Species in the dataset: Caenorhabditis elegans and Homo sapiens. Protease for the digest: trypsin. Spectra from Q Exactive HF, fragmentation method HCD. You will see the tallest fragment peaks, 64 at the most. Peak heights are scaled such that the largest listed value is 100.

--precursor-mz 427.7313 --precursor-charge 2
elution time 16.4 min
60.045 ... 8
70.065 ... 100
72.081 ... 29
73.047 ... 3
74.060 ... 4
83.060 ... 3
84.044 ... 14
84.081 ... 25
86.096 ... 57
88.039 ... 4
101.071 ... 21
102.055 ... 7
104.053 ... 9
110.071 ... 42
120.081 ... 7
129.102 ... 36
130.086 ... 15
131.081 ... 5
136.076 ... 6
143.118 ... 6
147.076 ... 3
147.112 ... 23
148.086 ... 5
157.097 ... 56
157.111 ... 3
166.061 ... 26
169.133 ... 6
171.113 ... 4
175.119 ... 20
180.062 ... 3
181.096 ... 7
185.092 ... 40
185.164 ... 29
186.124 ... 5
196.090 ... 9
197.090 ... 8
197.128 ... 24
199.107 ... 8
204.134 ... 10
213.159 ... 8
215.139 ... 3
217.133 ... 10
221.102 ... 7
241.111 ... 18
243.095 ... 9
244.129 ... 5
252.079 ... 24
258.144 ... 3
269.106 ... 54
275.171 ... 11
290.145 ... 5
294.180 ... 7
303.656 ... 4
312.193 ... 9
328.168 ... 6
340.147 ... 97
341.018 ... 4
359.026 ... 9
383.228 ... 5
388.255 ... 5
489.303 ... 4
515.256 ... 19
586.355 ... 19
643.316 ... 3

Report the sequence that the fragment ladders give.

Precursor m/z 427.7313, charge 2+, neutral mass 853.448 Da.

y series from the C-terminal end, starting value H2O + H+ (19.018):
y1 147.112: +128.094 = K
y2 204.134: +57.022 = G
y3 275.171: +71.037 = A
y4 388.255: +113.084 = L/I
y5 489.303: +101.048 = T
y6 586.355: +97.052 = P
MH+ - last y ion: 268.10 = maybe H + M; order not shown

These steps get as far as (268.10 Da)PTLAGK, leaving the gaps open. Each L may be isoleucine.

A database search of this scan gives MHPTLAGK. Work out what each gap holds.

MH weighs 268.099, for the gap of 268.10.
Calculated mass 853.448 Da; observed 853.448 Da.

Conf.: 0.99
Peaks accounted for:
70.07,imm P
86.10,imm L/I
269.11,b2
110.07,imm H
129.10,y1-18
84.08,imm K-17
147.11,y1
586.36,y6
241.11,a2
130.09,y1-17
275.17,y3
204.13,y2
104.05,imm M
312.19,internal-PTL
294.18,internal-PTL-18
388.26,y4
383.23,internal-PTLA
186.12,y2-18
74.06,imm T
489.30,y5
258.14,y3-17